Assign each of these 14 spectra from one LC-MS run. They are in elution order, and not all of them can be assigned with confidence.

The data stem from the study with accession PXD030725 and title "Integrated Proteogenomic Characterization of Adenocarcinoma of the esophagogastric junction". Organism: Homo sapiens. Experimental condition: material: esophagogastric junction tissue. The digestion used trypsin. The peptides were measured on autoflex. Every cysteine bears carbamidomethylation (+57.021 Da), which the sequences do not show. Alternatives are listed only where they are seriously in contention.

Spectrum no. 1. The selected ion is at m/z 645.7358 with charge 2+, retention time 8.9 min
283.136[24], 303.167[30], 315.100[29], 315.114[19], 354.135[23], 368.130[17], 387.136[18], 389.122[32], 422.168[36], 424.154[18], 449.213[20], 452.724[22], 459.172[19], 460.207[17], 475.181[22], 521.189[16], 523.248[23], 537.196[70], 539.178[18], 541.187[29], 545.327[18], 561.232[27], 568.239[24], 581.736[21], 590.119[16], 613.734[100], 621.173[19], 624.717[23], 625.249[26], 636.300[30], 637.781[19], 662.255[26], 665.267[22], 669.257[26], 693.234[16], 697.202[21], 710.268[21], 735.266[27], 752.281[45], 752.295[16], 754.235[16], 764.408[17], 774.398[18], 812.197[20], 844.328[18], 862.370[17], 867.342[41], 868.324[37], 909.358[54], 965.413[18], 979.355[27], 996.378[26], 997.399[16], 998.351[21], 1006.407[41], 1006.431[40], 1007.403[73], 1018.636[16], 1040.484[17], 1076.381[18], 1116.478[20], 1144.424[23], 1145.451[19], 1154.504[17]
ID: M(+15.99)FEDSQDSCR
Reliability: probable
Alternatives: -
Labelled peaks: 665.267 [y5], 752.295 [y6], 867.342 [y7], 996.378 [y8], 424.154 [b3], 539.178 [b4], 735.266 [y6-NH3], 979.355 [y8-NH3], 475.181 [b4-CH4SO]

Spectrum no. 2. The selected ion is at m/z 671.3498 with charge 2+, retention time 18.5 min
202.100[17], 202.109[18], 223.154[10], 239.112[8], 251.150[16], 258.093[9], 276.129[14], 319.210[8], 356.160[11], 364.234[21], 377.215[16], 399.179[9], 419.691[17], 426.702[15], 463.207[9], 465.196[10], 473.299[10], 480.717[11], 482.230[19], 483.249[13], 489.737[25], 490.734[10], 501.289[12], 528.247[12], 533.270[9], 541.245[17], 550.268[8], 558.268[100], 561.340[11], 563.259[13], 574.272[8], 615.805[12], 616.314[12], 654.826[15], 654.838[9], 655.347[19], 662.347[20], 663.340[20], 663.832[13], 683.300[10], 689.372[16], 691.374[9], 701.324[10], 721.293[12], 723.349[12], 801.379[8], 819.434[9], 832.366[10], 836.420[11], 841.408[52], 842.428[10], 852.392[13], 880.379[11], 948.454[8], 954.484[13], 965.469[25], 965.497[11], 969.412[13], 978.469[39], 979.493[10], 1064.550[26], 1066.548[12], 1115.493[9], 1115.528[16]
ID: IIHHTSFEVMK
Reliability: confident
Alternatives: -
Labelled peaks: 841.408 [y7], 978.469 [y8], 489.737 [y8++], 1115.528 [y9], 558.268 [y9++], 364.234 [b3], 501.289 [b4], 689.372 [b6], 483.249 [b8++], 1064.550 [b9], 473.299 [a4], 662.347 [precursor-H2O++], 463.207 [int(HHTS)], 465.196 [int(TSFE)]

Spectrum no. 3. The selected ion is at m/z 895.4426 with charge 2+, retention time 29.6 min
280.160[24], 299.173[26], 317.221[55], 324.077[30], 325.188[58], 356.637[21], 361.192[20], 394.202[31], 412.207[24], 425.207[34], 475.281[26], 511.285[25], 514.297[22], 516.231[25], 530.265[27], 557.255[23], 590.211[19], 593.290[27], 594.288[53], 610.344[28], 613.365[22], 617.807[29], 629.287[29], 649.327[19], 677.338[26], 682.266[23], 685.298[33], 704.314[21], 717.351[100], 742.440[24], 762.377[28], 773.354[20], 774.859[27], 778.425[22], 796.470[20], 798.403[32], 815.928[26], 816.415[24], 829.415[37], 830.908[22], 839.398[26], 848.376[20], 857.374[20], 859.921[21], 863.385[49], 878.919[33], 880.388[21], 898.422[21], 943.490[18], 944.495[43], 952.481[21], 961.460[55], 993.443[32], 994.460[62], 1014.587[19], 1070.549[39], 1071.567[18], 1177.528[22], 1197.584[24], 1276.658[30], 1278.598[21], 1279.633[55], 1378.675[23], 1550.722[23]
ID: LQDEAYQLHVSTETR
Reliability: confident
Alternatives: -
Labelled peaks: 593.290 [y5], 829.415 [y7], 1070.549 [y9], 717.351 [y12++], 774.859 [y13++], 557.255 [b5], 848.376 [b7], 961.460 [b8], 1197.584 [b10]

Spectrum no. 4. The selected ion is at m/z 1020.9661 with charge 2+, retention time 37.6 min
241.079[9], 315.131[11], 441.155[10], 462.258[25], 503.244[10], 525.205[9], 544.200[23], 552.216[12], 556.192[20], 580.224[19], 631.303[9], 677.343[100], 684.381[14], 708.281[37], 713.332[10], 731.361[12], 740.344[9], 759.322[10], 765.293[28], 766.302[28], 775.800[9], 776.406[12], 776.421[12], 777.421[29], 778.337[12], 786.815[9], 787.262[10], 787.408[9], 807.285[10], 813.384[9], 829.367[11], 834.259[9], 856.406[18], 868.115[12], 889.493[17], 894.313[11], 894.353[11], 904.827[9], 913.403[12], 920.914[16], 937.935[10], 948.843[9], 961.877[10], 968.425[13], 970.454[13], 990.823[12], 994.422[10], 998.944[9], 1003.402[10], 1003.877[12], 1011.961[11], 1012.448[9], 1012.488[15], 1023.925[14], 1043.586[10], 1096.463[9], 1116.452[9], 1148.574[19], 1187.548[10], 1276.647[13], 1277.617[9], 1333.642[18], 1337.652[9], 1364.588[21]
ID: EAESYQGEEELVSQTDVK
Reliability: confident
Alternatives: -
Labelled peaks: 462.258 [y4], 677.343 [y6], 776.421 [y7], 889.493 [y8], 1276.647 [y11], 1333.642 [y12], 731.361 [y13++], 856.406 [y15++], 920.914 [y16++], 580.224 [b5], 708.281 [b6], 765.293 [b7], 894.353 [b8], 1364.588 [b12], 1011.961 [precursor-H2O++], 1012.448 [precursor-NH3++], 315.131 [int(QGE)], 766.302 [b7 13C]

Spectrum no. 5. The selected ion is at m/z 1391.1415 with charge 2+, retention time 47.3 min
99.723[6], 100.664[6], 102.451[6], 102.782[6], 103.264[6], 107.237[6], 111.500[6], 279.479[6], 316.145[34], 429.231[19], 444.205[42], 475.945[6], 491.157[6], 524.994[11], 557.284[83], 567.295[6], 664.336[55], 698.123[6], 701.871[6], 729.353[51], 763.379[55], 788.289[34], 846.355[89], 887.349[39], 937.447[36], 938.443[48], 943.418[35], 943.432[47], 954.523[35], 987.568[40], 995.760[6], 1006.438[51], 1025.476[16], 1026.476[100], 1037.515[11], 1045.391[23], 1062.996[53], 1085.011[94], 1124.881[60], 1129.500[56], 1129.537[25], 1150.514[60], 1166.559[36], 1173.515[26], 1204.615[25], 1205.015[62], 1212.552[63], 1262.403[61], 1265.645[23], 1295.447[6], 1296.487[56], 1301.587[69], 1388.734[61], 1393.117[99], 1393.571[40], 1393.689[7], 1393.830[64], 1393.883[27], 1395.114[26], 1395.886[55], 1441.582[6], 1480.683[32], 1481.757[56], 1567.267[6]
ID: TDVIQGDDVADATSEVEVSSTSETTPK
Reliability: probable
Alternatives: -
Labelled peaks: 763.379 [y7], 937.447 [y9], 1393.689 [y13], 1480.683 [y14], 316.145 [b3], 429.231 [b4], 557.284 [b5], 729.353 [b7], 943.432 [b9], 1129.500 [b11], 1301.587 [b13]

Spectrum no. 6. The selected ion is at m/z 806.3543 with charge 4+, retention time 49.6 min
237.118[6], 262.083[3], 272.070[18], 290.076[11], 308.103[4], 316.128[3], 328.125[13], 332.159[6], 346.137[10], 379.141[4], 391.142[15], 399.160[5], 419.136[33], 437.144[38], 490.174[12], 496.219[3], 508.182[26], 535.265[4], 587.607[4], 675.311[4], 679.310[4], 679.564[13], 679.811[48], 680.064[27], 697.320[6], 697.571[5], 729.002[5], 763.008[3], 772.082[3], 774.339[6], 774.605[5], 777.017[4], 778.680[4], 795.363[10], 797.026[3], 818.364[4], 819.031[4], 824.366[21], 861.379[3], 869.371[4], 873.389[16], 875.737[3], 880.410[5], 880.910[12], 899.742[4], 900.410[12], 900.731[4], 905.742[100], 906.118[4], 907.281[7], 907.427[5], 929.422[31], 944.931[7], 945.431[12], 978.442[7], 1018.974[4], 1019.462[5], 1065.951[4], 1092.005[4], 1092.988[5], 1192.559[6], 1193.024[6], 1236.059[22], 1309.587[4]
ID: ECFAPFSGGSFFEHEGRPLCENHFHAR
Reliability: probable
Alternatives: -
Labelled peaks: 880.410 [y14++], 944.931 [y15++], 679.310 [y16+++], 1092.005 [y17++], 795.363 [y20+++], 1236.059 [y21++], 824.366 [y21+++], 1309.587 [y22++], 873.389 [y22+++], 905.742 [y23+++], 929.422 [y24+++], 697.320 [y24++++], 978.442 [y25+++], 290.076 [b2], 437.144 [b3], 508.182 [b4], 272.070 [b2-H2O], 419.136 [b3-H2O], 490.174 [b4-H2O], 262.083 [a2], 308.103 [int(CF)], 332.159 [int(PFS)], 379.141 [int(CFA)], 697.571 [y24++++ 13C], 945.431 [y15++ 13C]

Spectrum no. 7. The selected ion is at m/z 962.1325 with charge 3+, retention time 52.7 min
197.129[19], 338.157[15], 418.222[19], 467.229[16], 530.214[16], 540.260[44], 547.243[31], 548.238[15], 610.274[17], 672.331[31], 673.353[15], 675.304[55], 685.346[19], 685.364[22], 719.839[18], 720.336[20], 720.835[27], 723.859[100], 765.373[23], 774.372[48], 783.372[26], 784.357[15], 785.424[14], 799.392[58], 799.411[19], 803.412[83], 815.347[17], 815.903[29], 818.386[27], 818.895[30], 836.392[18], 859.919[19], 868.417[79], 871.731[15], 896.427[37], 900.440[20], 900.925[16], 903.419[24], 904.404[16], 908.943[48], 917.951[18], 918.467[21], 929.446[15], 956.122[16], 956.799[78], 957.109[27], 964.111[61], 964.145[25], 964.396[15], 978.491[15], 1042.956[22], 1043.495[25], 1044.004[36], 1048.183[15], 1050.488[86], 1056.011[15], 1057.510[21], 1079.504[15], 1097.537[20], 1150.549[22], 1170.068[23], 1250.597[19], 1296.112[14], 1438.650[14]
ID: VKDINDNPPTCPSPVTVFEVQENER
Reliability: probable
Alternatives: -
Labelled peaks: 547.243 [y4], 675.304 [y5], 338.157 [y5++], 774.372 [y6], 903.419 [y7], 1050.488 [y8], 1250.597 [y10], 723.859 [y12++], 815.903 [y14++], 1043.495 [y18++], 685.346 [b6], 799.392 [b7], 1438.650 [b13], 719.839 [b13++], 868.417 [b16++], 917.951 [b17++], 1056.011 [b19++], 530.214 [y4-NH3], 859.919 [b16-NH3++], 908.943 [b17-H2O++], 956.122 [precursor-H2O+++], 197.129 [int(PV)], 673.353 [int(PVTVFE)], 720.336 [b13++ 13C], 720.835 [b13++ 13C2], 1044.004 [y18++ 13C]

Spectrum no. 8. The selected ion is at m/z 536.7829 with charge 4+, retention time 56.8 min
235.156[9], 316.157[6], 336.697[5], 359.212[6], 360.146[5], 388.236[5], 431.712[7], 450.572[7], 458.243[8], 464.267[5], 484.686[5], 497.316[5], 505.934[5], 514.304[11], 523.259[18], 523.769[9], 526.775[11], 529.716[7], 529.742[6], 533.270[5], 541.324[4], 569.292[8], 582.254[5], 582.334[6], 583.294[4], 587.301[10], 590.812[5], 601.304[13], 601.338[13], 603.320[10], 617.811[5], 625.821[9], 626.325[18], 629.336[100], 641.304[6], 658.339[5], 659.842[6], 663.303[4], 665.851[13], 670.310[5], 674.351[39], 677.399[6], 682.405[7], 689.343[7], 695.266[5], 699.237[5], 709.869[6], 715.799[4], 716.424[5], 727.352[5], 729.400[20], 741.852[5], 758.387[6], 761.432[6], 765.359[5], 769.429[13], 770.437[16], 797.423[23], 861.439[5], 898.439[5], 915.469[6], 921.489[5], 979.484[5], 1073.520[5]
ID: DLRPFPAPPTHWFLGHQK
Reliability: confident
Alternatives: -
Labelled peaks: 582.334 [y5], 729.400 [y6], 915.469 [y7], 458.243 [y7++], 526.775 [y8++], 625.821 [y10++], 674.351 [y11++], 709.869 [y12++], 758.387 [y13++], 505.934 [y13+++], 587.301 [y15+++], 629.336 [b5], 797.423 [b7], 898.439 [y7-NH3], 665.851 [y11-NH3++], 464.267 [b4-H2O], 601.338 [a5], 769.429 [a7], 601.304 [int(PAPPTH)]

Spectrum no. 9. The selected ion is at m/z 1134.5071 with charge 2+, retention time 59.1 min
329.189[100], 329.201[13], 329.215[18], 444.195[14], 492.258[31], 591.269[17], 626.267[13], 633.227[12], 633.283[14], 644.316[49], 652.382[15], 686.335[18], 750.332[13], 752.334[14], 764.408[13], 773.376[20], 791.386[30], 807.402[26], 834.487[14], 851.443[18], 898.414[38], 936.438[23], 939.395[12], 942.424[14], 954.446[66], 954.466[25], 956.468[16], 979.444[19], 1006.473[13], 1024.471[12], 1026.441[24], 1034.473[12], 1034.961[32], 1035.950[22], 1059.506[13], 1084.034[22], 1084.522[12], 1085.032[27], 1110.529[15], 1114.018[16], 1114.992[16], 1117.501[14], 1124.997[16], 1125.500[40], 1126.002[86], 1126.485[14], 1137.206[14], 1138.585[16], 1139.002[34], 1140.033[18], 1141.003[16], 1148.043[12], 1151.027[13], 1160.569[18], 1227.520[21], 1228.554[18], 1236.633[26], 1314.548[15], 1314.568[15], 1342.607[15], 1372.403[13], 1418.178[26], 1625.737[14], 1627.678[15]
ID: VTQDSLFYSSNEFEEYPGR
Reliability: probable
Alternatives: -
Labelled peaks: 329.189 [y3], 492.258 [y4], 750.332 [y6], 1026.441 [y8], 1227.520 [y10], 1314.568 [y11], 644.316 [b6], 791.386 [b7], 954.466 [b8], 773.376 [b7-H2O], 936.438 [b8-H2O], 1024.471 [b9-NH3], 1125.500 [precursor-H2O++], 1126.002 [precursor-NH3++]

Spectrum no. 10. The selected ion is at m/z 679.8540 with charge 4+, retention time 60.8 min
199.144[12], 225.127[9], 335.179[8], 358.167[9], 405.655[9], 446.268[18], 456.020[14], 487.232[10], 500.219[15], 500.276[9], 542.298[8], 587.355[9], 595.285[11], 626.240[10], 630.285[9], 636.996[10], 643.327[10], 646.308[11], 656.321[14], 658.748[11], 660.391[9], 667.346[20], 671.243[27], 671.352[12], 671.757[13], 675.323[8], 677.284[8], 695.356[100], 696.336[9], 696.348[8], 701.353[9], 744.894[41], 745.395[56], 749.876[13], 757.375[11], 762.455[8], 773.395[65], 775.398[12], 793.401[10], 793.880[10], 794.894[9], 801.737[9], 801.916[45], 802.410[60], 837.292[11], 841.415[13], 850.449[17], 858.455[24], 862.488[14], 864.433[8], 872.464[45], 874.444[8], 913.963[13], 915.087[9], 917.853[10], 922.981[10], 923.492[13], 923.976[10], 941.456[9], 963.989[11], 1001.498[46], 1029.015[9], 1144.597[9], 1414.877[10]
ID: RPTMSTVVELNVGGEFHTTTLGTLR
Reliability: probable
Alternatives: -
Labelled peaks: 446.268 [y4], 660.391 [y6], 862.488 [y8], 500.276 [y9++], 695.356 [y13++], 744.894 [y14++], 801.916 [y15++], 858.455 [y16++], 922.981 [y17++], 773.395 [b7], 872.464 [b8], 1001.498 [b9], 1029.015 [b19++], 793.401 [y15-NH3++], 913.963 [y17-H2O++], 963.989 [y18-NH3++], 656.321 [b6-H2O], 199.144 [int(VV)], 487.232 [int(FHTT)], 745.395 [y14++ 13C]

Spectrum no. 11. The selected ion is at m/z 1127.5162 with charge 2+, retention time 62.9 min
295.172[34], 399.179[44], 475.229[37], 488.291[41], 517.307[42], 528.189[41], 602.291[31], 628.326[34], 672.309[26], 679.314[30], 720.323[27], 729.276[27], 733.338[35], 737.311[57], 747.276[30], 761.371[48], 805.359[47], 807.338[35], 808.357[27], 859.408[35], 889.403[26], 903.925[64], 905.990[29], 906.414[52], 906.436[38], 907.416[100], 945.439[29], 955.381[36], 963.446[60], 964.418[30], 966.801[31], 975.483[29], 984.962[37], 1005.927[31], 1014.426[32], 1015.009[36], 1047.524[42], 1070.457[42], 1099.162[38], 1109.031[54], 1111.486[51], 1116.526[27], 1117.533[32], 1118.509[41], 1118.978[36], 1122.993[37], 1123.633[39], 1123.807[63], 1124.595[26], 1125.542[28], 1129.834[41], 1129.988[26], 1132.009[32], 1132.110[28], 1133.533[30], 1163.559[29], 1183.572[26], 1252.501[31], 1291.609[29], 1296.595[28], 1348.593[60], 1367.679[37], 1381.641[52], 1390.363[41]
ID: AYTDDLGAVGGACLEDEASALR
Reliability: probable
Alternatives: -
Labelled peaks: 517.307 [y5], 761.371 [y7], 1163.559 [y10], 1291.609 [y12], 1348.593 [y13], 807.338 [b8], 906.414 [b9], 963.446 [b10], 628.326 [y6-H2O], 945.439 [b10-H2O], 1118.509 [precursor-H2O++], 1118.978 [precursor-NH3++]

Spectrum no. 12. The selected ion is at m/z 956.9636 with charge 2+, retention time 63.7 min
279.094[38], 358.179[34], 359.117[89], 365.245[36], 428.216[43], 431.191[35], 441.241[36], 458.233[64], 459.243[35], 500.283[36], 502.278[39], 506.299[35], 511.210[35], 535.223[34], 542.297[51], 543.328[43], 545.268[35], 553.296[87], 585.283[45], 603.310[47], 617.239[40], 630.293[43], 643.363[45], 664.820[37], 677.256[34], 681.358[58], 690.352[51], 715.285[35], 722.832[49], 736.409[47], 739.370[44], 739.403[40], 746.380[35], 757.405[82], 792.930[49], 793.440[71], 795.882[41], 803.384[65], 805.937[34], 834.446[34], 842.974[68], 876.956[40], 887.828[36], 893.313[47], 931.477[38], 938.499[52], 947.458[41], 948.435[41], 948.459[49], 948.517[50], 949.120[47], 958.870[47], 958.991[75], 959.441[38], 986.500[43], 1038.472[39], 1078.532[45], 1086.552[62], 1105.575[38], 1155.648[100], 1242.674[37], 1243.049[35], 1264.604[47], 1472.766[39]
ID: NEDLIFNESLGQGTFTK
Reliability: probable
Alternatives: -
Labelled peaks: 553.296 [y5], 681.358 [y6], 938.499 [y9], 664.820 [y12++], 359.117 [b3], 585.283 [b5], 834.446 [y8-NH3], 948.459 [precursor-NH3++]

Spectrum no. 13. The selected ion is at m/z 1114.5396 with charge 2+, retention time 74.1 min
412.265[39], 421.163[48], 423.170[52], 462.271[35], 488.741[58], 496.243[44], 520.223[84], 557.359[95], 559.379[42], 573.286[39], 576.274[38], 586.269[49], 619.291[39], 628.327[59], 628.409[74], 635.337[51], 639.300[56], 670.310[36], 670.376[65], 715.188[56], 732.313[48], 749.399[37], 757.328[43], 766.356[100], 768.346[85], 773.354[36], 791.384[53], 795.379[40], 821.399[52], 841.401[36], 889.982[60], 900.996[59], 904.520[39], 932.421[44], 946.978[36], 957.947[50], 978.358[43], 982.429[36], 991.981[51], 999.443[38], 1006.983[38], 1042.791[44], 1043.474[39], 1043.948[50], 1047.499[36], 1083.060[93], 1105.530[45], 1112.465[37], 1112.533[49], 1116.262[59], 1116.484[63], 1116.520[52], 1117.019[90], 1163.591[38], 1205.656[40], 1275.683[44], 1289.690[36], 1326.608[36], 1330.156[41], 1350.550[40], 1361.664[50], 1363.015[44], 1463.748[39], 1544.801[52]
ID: FVCM(+15.99)LVTEDNVFEAPTIVK
Reliability: possible
Alternatives: -
Labelled peaks: 557.359 [y5], 628.409 [y6], 904.520 [y8], 766.356 [b6], 1544.801 [y14-NH3], 1105.530 [precursor-H2O++]

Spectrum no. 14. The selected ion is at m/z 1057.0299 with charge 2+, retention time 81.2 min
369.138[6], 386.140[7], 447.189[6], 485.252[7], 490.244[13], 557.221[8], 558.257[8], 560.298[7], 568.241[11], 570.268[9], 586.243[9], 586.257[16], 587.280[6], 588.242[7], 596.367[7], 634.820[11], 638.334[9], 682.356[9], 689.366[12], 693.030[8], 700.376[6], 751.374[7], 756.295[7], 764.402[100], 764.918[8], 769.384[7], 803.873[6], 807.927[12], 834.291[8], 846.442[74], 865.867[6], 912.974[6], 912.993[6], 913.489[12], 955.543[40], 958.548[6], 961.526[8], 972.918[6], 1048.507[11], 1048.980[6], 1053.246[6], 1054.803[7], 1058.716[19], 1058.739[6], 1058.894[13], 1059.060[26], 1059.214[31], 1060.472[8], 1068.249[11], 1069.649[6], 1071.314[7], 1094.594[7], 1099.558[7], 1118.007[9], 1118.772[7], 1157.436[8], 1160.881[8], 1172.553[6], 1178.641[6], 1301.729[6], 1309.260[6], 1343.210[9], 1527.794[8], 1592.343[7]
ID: (+42.01)-MDPLSPPLCTLPPGPEPPR
Reliability: probable
Alternatives: -
Labelled peaks: 846.442 [y8], 1527.794 [y14], 764.402 [y14++], 807.927 [y15++], 912.993 [y17++], 386.140 [b3], 586.257 [b5], 568.241 [b5-H2O], 1048.507 [precursor-NH3++], 913.489 [y17++ 13C]